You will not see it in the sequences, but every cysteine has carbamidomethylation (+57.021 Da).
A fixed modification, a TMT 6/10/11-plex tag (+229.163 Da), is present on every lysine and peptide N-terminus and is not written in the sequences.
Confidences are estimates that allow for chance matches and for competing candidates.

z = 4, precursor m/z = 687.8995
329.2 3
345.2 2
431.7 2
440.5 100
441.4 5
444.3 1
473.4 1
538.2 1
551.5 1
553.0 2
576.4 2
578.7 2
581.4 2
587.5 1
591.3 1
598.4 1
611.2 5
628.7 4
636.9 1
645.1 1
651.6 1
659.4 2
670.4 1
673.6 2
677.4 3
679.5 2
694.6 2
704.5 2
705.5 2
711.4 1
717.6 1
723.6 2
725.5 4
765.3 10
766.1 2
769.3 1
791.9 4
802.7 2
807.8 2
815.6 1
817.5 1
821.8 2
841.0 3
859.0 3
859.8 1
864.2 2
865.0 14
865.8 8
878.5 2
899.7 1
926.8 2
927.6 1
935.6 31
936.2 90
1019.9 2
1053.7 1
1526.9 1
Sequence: N[+0.9840]VFIIGATNRPDIIDPAILRPGR (0.98)
Formula: C121[13C]4H207N34[15N]O34
Calculated mass: 2747.5649 Da
Mass error: +1.4 ppm
Explained intensity: 45%
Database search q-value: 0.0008
From protein: Transitional endoplasmic reticulum ATPase (VCP, P55072)
Position in protein: 616-638
Organism: Homo sapiens
Neutral mass: 2747.569 Da
Residues the ladder does not order: N1-I4, I5-D12, I14-D15, P16-R20, P21-G22
Fragment assignments: y3 = 329.2, y8^2 = 440.5, y11^2 = 611.2, b4 = 704.5, b12^2 = 765.3, b13^2 = 821.8, b15^2 = 935.6, b20^3 = 807.8, b22^3 = 859.0

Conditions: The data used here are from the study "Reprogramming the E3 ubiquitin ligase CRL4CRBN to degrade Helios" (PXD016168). Source species: Homo sapiens. The sample: run type: fraction series; strain: Jurkat; material: cells; health: T-cell acute lymphoblastic leukemia cell line; time: 4 hours; tmt channels: vehicle (DMSO) x3, ALV1 1 µM, ALV2 1 µM; fraction: 16. The protease used was trypsin. How were the spectra acquired? On Orbitrap Fusion Lumos, using CID. The fragment scans are low resolution (about ±0.5 m/z).